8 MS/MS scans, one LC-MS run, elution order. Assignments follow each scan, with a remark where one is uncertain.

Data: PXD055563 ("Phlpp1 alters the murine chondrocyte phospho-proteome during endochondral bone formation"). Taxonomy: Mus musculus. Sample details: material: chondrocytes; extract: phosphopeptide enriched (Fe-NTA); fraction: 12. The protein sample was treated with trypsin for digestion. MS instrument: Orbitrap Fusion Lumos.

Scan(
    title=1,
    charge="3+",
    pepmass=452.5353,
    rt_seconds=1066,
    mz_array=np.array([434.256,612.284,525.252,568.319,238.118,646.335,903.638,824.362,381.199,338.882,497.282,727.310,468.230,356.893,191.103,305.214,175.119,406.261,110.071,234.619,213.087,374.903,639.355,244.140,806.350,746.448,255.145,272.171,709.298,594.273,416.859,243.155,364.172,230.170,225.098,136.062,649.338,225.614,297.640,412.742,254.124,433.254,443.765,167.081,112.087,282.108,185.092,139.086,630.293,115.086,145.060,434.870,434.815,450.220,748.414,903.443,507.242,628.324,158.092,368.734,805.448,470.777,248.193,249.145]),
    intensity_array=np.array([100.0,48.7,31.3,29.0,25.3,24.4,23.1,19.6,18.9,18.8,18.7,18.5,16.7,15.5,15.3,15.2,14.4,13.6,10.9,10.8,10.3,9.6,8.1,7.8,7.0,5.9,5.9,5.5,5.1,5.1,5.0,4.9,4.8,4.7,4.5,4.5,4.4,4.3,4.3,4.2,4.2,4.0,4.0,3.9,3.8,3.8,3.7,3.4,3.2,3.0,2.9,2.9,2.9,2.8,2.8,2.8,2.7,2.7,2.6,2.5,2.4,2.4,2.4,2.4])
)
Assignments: y(1) at 175.119, b(1) at 434.256, b(3) at 646.335, y(1)-NH3 at 158.092, y(2)-H3PO4 at 244.140, y(3)-H3PO4 at 381.199, y(3)-H3PO4²⁺ at 191.103, y(4)-H3PO4 at 468.230, y(4)-H3PO4²⁺ at 234.619, y(5)-H3PO4 at 525.252, y(6)-H3PO4 at 612.284, y(7)-H3PO4 at 727.310, y(8)-H3PO4 at 824.362, b(3)-H2O at 628.324, a(1) at 406.261, int(SG) at 145.060, int(PD-CO) at 185.092, int(PD) at 213.087, int(SH) at 225.098, immonium H at 110.071, immonium R-NH3 at 112.087, whole tag at 305.214
Suggested sequence: (tmtpro)-EPDSGSHS(ph)R
How sure: 0.99
Lower-ranked matches: none close

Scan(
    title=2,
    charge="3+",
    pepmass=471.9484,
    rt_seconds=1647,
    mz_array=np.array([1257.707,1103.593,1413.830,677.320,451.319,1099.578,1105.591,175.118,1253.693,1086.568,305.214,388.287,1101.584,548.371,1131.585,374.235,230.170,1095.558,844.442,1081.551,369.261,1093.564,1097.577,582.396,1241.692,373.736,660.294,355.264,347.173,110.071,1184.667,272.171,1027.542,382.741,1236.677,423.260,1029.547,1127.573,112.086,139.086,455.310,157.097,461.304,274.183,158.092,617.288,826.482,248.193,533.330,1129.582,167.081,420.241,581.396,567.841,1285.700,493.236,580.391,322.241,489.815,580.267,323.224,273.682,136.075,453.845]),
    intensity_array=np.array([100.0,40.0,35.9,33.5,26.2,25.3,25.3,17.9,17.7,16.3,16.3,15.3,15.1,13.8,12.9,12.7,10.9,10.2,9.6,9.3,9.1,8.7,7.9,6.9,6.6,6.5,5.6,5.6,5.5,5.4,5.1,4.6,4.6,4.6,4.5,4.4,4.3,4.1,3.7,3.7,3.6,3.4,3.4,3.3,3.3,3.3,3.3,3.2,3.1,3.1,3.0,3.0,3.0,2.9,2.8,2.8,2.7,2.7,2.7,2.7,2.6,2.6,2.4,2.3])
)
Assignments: y(1) at 175.118, y(5) at 493.236, y(6) at 580.267, y(7) at 677.320, b(1)²⁺ at 369.261, b(3)²⁺ at 461.304, b(4)²⁺ at 489.815, b(5)²⁺ at 533.330, y(1)-NH3 at 158.092, y(7)-NH3 at 660.294, b(6)-H2O²⁺ at 567.841, precursor at 1413.830, immonium R-NH3 at 112.086, whole tag at 305.214
Suggested sequence: (tmtpro)-K(tmtpro)PSGSSSR
How sure: 0.90
Lower-ranked matches: none close

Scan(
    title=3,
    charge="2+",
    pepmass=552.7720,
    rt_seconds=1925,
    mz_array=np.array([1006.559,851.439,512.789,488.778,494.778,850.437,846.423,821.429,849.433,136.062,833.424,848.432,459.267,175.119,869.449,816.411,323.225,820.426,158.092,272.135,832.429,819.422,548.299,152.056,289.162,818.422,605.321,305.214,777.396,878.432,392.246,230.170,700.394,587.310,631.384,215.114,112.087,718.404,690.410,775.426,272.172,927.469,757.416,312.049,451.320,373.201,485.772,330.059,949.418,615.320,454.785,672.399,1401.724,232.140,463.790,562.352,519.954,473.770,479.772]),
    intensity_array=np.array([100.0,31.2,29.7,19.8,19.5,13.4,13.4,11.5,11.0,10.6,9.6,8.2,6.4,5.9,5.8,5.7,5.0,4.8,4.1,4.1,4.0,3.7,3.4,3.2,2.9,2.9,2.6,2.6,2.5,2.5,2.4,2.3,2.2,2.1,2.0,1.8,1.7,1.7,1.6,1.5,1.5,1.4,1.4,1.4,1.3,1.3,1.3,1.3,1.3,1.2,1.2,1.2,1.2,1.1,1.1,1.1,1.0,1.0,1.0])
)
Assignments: y(1) at 175.119, y(2) at 232.140, y(3) at 289.162, y(5) at 459.267, b(1) at 392.246, y(1)-NH3 at 158.092, y(2)-NH3 at 215.114, y(3)-NH3 at 272.135, y(7)-H3PO4 at 615.320, b(3)-H3PO4 at 548.299, b(4)-H3PO4 at 605.321, b(5)-H3PO4 at 718.404, b(6)-H3PO4 at 775.426, immonium R-NH3 at 112.087, whole tag at 305.214
Suggested sequence: (tmtpro)-SSS(ph)GLGGR
How sure: 0.50
Lower-ranked matches: (tmtpro)-SS(ph)SGLGGR, 0.35

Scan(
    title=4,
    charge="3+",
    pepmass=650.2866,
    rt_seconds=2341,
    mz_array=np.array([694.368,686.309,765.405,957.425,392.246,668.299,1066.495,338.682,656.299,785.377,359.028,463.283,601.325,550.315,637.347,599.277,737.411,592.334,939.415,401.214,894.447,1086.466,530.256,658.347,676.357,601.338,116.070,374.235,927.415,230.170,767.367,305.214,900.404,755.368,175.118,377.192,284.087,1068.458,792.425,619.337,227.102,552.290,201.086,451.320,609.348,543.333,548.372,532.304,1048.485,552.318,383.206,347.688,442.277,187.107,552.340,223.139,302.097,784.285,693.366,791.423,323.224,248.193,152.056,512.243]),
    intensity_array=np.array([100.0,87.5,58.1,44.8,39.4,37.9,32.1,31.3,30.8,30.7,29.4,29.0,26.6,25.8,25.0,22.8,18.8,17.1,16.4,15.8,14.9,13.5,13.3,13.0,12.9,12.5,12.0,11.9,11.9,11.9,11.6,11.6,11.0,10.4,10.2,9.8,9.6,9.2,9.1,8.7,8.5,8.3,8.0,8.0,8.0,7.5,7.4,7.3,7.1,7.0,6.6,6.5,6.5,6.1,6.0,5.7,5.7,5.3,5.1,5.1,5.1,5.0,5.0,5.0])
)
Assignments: y(1) at 116.070, y(3) at 401.214, y(4) at 530.256, y(6) at 784.285, b(1) at 392.246, b(2) at 463.283, b(3) at 550.315, b(4) at 637.347, b(5) at 694.368, b(6) at 765.405, b(7) at 894.447, b(9) at 1066.495, y(2)-H2O at 227.102, y(3)-H2O at 383.206, y(4)-H2O at 512.243, y(5)-H3PO4 at 599.277, y(6)-H3PO4 at 686.309, y(7)-H3PO4 at 785.377, y(8)-H3PO4 at 900.404, y(9)-H3PO4 at 957.425, y(10)-H3PO4 at 1086.466, b(3)-H2O at 532.304, b(4)-H2O at 619.337, b(5)-H2O at 676.357, b(9)-H2O at 1048.485, a(4) at 609.348, a(6) at 737.411, int(VS) at 187.107, int(AE) at 201.086, int(EGD-H2O) at 284.087, int(EGD) at 302.097, whole tag at 305.214
Suggested sequence: (tmtpro)-SASSGAEGDVSS(ph)EREP
How sure: 0.90
Lower-ranked matches: (tmtpro)-SASSGAEGDVS(ph)SEREP, 0.05

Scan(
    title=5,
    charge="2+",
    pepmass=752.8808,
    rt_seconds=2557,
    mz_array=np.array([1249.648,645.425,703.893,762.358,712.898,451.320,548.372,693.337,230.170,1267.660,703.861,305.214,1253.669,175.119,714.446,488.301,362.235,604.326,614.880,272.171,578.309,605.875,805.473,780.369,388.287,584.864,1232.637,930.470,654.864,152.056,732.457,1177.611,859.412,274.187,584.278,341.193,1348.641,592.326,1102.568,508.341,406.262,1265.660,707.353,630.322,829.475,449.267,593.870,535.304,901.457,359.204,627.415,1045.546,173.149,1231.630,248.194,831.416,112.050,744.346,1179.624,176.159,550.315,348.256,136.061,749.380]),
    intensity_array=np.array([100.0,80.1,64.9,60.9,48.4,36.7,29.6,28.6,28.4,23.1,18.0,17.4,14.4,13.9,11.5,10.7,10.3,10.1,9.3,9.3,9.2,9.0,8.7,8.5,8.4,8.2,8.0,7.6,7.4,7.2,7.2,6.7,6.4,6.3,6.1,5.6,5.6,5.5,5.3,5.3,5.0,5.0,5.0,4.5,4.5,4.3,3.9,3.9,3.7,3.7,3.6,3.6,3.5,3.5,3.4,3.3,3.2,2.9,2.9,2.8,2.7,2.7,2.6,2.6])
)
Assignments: y(1) at 451.320, y(2) at 548.372, y(3) at 645.425, b(1) at 362.235, b(2) at 449.267, b(3) at 578.309, b(4) at 693.337, y(3)-H2O at 627.415, y(4)-H3PO4 at 714.446, y(5)-H3PO4 at 829.475, y(7)-H3PO4 at 1045.546, b(5)-H3PO4 at 762.358, b(6)-H3PO4 at 859.412, a(3) at 550.315, precursor-H3PO4²⁺ at 703.893, whole tag at 305.214
Suggested sequence: (tmtpro)-GSEDS(ph)PPK(tmtpro)
How sure: 0.99
Lower-ranked matches: none close

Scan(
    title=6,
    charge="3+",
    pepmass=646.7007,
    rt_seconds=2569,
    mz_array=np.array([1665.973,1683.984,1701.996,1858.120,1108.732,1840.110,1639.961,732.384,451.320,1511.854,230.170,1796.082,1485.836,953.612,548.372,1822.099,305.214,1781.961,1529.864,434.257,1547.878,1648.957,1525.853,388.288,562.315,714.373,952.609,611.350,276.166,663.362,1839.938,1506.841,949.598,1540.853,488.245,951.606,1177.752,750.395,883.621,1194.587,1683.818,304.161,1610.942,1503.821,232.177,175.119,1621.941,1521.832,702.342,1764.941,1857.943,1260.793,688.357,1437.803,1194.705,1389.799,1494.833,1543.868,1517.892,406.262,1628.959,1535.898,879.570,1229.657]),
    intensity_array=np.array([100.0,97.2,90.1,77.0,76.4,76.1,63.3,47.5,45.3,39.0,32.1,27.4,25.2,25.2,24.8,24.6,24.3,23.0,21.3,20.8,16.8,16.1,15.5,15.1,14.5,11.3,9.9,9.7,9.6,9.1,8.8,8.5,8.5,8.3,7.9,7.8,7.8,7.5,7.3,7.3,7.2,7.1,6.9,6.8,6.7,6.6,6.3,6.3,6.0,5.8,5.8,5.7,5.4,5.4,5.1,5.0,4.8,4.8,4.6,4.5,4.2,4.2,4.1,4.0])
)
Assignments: y(1) at 451.320, y(2) at 883.621, y(4) at 1108.732, b(1) at 434.257, b(2) at 562.315, b(3) at 663.362, y(5)-H3PO4 at 1177.752, b(4)-H3PO4 at 732.384, b(7)-H3PO4 at 1389.799, a(1) at 406.262, whole tag at 305.214
Suggested sequence: (tmtpro)-EQTS(ph)PQK(tmtpro)K(tmtpro)
How sure: 0.99
Lower-ranked matches: none close

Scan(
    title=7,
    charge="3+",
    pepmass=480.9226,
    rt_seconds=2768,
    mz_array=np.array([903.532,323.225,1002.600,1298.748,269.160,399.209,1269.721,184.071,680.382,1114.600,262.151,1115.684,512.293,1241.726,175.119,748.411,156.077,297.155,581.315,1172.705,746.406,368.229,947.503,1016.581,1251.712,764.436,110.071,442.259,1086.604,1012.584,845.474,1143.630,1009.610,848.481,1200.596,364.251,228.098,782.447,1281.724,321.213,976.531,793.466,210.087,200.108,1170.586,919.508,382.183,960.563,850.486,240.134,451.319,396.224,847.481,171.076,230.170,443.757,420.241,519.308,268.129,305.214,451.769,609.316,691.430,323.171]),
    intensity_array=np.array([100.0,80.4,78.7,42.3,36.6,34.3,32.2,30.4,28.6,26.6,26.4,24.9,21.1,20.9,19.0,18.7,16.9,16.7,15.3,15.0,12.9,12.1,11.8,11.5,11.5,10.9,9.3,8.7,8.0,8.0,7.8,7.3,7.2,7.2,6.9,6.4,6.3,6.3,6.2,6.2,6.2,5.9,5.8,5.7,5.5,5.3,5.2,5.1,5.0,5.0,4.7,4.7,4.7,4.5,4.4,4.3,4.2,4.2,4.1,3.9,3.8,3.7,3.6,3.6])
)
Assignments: y(1) at 175.119, y(2) at 262.151, y(3) at 399.209, y(3)²⁺ at 200.108, y(4) at 512.293, y(3)-NH3 at 382.183, y(5)-H3PO4 at 581.315, y(6)-H3PO4 at 680.382, y(7)-H3PO4 at 793.466, y(8)-H3PO4 at 850.486, immonium H at 110.071, whole tag at 305.214
Suggested sequence: (tmtpro)-TSGLVS(ph)LHSR
How sure: 0.95
Lower-ranked matches: none close

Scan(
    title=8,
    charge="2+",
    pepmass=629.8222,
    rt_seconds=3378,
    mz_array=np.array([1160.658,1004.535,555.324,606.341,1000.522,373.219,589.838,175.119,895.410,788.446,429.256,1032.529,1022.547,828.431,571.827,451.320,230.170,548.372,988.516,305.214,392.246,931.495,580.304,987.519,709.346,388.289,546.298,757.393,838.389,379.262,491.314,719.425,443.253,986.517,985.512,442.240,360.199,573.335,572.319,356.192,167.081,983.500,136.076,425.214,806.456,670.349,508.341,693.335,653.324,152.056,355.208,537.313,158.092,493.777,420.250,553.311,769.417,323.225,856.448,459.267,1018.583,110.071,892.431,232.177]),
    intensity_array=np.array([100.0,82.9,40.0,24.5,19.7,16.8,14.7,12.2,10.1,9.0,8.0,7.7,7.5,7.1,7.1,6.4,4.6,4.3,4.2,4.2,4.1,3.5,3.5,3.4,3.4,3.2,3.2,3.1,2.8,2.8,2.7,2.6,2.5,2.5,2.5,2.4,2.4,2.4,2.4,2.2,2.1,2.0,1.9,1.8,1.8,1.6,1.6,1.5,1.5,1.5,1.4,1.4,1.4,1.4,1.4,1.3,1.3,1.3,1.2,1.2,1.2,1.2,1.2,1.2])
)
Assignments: y(1) at 175.119, y(3) at 373.219, b(1) at 392.246, b(2) at 491.314, b(3) at 606.341, b(4) at 719.425, y(1)-NH3 at 158.092, y(3)-H2O at 355.208, y(3)-NH3 at 356.192, y(4)-H3PO4 at 442.240, y(5)-H3PO4 at 555.324, y(6)-H3PO4 at 670.349, y(7)-H3PO4 at 769.417, b(5)-H3PO4 at 788.446, whole tag at 305.214
Suggested sequence: (tmtpro)-SVDIS(ph)PTR
How sure: 0.99
Lower-ranked matches: none close